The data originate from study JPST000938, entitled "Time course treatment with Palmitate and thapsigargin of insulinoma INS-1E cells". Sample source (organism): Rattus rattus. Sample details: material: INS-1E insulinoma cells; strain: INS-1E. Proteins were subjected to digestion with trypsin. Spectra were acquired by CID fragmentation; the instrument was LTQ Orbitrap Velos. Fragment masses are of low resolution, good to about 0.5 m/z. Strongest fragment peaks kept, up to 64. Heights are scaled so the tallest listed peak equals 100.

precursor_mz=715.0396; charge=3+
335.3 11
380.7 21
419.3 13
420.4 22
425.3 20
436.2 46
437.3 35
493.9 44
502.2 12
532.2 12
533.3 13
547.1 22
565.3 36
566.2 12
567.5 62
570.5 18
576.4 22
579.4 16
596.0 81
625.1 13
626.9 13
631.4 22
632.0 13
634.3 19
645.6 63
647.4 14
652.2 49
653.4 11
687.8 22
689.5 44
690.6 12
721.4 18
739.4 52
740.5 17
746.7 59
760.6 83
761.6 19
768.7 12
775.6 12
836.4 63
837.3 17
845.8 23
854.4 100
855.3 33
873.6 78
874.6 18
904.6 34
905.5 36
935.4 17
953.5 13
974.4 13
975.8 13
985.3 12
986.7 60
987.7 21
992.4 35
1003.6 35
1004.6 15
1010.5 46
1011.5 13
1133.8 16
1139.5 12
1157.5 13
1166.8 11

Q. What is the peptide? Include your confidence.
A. [+304.2054]-GTLIALLM[+15.9949]GVDSSETC[+57.0215]R
ID confidence: confident
Competing matches: none found

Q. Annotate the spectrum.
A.
- y7, 854.4
- b5, 760.6
- b9++, 596.0
- b6, 873.6
- b10++, 645.6
- b8++, 567.5
- b7, 986.7
- b12++, 746.7
- y6, 739.4
- y5, 652.2
- y3, 436.2
- y9, 1010.5
- b4, 689.5
- y4, 565.3
- y7 13C, 855.3
- b3, 576.4
- b7 13C, 987.7
- y5-H2O, 634.3
- b5 13C, 761.6
- y6-H2O, 721.4
- b6 13C, 874.6
- y6 13C, 740.5
- y8-H2O, 935.4
- b8, 1133.8
- y10++, 579.4
- y10, 1157.5
- y9 13C, 1011.5
- y8, 953.5
- y14-H2O++, 775.6
- b16++, 985.3
- b4 13C, 690.6
- y4 13C, 566.2
- y5 13C, 653.4
- y2, 335.3